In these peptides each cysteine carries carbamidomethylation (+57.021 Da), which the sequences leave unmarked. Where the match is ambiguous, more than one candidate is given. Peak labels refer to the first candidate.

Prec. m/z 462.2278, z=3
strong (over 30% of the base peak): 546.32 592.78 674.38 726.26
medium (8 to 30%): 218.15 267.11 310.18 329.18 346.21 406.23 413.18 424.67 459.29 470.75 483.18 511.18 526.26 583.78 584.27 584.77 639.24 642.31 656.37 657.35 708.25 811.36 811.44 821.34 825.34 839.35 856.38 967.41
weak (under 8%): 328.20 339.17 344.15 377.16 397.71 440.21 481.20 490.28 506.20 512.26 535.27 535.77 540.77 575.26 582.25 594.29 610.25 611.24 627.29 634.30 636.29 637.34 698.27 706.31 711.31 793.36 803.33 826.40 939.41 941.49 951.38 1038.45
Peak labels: 218.15 [y(2)], 267.11 [int EH], 328.20 [y(3)-18], 329.18 [y(3)-17], 346.21 [y(3)], 397.71 [y(7)-17^2], 406.23 [y(7)^2], 459.29 [y(4)], 470.75 [y(8)^2], 511.18 [int DEEH], 526.26 [y(9)-18^2], 535.27 [y(9)^2], 535.77 [y(9)^2 13C], 546.32 [y(5)], 575.26 [b(10)-18^2], 583.78 [y(10)-18^2], 584.27 [b(10)^2], 584.77 [b(10)^2 13C], 592.78 [y(10)^2], 642.31 [y(11)^2], 656.37 [y(6)-18], 657.35 [y(6)-17], 674.38 [y(6)], 811.36 [a(7)], 811.44 [y(7)], 821.34 [b(7)-18], 839.35 [b(7)]
Peptide: TVDEEHQSIQAK
Match confidence: secure, 99%
Other possibilities: nothing close
Chemical formula: C57H93N17O23; Mass error: -1.0 ppm; Bond coverage: 10 of 11; Measured neutral mass: 1383.662 Da; Residues the ladder does not order: A11-K12

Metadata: The analysed material came from Flavobacterium sp. F52. Cultures harvested at mid-late growth, lysed by boiling in LDS buffer, single SDS-PAGE gel band excised, reduced/alkylated, trypsin digested; nanoLC-ESI-MS/MS on Orbitrap Fusion, 60 min gradient, 25 cm column; MaxQuant LFQ. Sample conditions: strain: DSM2064 (UW101); material: whole cells; medium: minimal A medium with xyloglucan. Proteins were digested with trypsin. The instrument was Orbitrap Fusion.